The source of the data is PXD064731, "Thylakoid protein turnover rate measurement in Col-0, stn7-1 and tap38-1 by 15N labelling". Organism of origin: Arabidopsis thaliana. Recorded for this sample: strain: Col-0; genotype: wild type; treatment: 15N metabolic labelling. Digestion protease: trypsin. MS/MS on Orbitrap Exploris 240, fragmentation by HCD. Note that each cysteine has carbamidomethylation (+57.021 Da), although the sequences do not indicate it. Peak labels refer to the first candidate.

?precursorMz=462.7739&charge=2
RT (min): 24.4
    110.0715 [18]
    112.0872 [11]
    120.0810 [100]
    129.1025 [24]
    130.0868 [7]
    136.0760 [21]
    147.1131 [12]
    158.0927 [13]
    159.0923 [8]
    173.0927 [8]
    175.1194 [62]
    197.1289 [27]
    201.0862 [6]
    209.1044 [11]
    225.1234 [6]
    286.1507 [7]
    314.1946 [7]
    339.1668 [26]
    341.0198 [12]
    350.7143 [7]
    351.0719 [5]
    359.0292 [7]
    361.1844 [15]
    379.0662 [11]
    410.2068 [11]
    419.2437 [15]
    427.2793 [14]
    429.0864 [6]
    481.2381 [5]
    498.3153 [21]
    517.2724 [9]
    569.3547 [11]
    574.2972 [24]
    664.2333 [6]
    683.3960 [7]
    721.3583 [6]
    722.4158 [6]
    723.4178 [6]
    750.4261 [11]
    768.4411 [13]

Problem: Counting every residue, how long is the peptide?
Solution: Residues: 8.

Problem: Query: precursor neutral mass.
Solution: 923.533 Da, from (m/z − 1.00728) × 2.

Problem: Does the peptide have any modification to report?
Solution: Yes, the peptide bears cyclisation to pyroglutamate on the N-terminus.

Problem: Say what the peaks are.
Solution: 175.1194 y(1), 350.7143 y(6)²⁺, 225.1234 b(2), 339.1668 b(3), 410.2068 b(4), 481.2381 b(5), 750.4261 b(7), 158.0927 y(1)-NH3, 314.1946 y(2)-NH3, 427.2793 y(3)-NH3, 498.3153 y(4)-NH3, 569.3547 y(5)-NH3, 683.3960 y(6)-NH3, 197.1289 a(2), 112.0872 immonium R-NH3

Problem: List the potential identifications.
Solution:
1. (pyro)-QINAALRR 0.99

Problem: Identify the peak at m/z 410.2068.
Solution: The ion b(4) gives the peak at m/z 410.2068; it corresponds to the first 4 residues (QINA), charge 1+.

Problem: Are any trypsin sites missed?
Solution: 1, C-terminal to R7.

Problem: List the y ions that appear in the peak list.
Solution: y1 and y6.